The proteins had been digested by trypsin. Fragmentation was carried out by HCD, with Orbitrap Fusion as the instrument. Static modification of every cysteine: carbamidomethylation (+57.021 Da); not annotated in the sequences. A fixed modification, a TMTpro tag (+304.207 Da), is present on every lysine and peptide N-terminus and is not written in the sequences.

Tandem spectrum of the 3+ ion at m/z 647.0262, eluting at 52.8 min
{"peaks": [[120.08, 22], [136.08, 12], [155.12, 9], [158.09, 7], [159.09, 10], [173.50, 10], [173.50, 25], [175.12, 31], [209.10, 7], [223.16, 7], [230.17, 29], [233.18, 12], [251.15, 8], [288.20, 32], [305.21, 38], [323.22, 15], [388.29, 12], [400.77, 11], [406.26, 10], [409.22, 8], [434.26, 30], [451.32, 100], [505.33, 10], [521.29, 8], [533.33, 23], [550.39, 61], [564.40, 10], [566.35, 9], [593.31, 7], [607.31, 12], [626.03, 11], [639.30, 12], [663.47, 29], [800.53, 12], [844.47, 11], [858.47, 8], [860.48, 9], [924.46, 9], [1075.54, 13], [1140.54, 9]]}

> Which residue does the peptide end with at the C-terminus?
That is lysine (K).

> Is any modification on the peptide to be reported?
Yes. Modification(s): oxidation on M4.

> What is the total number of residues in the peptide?
Residue count: 11.

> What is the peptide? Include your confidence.
EVLM(+15.99)DCAHLVK (prob. 0.99)

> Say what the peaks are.
451.32 = y1, 550.39 = y2, 663.47 = y3, 800.53 = y4, 400.77 = y4^2+, 434.26 = b1, 533.33 = b2, 844.47 = b5-CH4SO, 1075.54 = b7-CH4SO, 406.26 = a1, 505.33 = a2, 209.10 = internal-AH, 223.16 = internal-HL-CO, 251.15 = internal-HL, 305.21 = intact tag

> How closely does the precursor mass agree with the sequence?
The expected m/z is 647.0261, making the error +0.2 ppm.

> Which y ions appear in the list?
y1, y2, y3 and y4.

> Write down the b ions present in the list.
b1 and b2.